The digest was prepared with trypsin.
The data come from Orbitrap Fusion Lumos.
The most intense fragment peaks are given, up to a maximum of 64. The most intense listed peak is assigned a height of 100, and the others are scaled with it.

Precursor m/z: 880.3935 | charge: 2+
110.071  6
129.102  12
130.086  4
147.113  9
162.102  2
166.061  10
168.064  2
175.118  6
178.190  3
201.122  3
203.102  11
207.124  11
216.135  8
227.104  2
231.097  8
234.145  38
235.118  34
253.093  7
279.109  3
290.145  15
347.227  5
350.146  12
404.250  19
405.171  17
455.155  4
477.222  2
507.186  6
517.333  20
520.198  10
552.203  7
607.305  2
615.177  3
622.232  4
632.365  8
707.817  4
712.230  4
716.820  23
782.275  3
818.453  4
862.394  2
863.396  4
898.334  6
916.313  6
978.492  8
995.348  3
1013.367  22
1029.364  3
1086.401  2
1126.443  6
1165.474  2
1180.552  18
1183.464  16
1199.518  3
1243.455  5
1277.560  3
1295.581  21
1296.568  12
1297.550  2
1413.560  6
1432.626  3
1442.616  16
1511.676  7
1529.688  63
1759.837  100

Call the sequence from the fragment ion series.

From precursor m/z 880.3935 and charge 2+, the neutral mass comes to 1758.772 Da.

We read the y series from the C-terminus, starting from water plus a proton (19.018):
y1 147.113: +128.095 = K
y2 234.145: +87.032 = S
y3 347.227: +113.082 = L/I
y4 404.250: +57.023 = G
y5 517.333: +113.083 = L/I
y6 632.365: +115.032 = D
y 818.453: +186.088 = a gap that fits W, or S + V (order open)
y 978.492: +160.039 = C(+57.02)
y 1180.552: +202.060 = a gap that fits A + M, or D + S (order open)
y 1295.581: +115.029 = D
y 1432.626: +137.045 = H
y 1529.688: +97.062 = P
Remaining mass between the last y ion and MH+: 230.09 = a gap that fits E + T, or M + V (order open)

b ions read from the N-terminal end; the starting point is a proton (1.007):
b2 231.097: +230.090 = a gap that fits E + T, or M + V (order open)
b 1029.364: +798.267 = a gap of unknown composition
b 1243.455: +214.091 = a gap that fits D + V (order open)
b 1413.560: +170.105 = a gap that fits A + V, or G + L/I (order open)
Beyond the last b ion, up to the whole peptide (MH+, less water): 328.21 = a gap of unknown composition

The complement of y 818.453 lies 87.03 from b 1029.364: S
The complement of y 632.365 lies 99.06 from b 1029.364: V

Together the steps give <230.090>PHD<202.060>C(cam)SVDLGLSK, with each open stretch written as its mass. Leu and Ile weigh the same, so both are written L.

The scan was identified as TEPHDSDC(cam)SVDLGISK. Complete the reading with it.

TE accounts for the 230.090 gap (calc. 230.090).
SD accounts for the 202.060 gap (calc. 202.059).
Calculated mass 1758.773 Da; observed 1758.772 Da.

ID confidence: 99%
Peak labels: Imm-H = 110.071 | y1-H2O = 129.102 | y1-NH3 = 130.086 | y1 = 147.113 | internal-IS = 201.122 | a2 = 203.102 | internal-PH-CO = 207.124 | y2-H2O = 216.135 | internal-EP = 227.104 | b2 = 231.097 | y2 = 234.145 | internal-PH = 235.118 | internal-HD = 253.093 | y3 = 347.227 | internal-PHD = 350.146 | y4 = 404.250 | internal-HDSD = 455.155 | y5 = 517.333 | internal-PHDSD = 552.203 | b11^2+ = 622.232 | y6 = 632.365 | y13-H2O^2+ = 707.817 | internal-PHDSDC(cam) = 712.230 | y13^2+ = 716.820 | y8 = 818.453 | y9 = 978.492 | b9 = 1029.364 | y11 = 1180.552 | b11 = 1243.455 | y12-H2O = 1277.560 | y12 = 1295.581 | b13 = 1413.560 | y13 = 1432.626 | y14-H2O = 1511.676 | y14 = 1529.688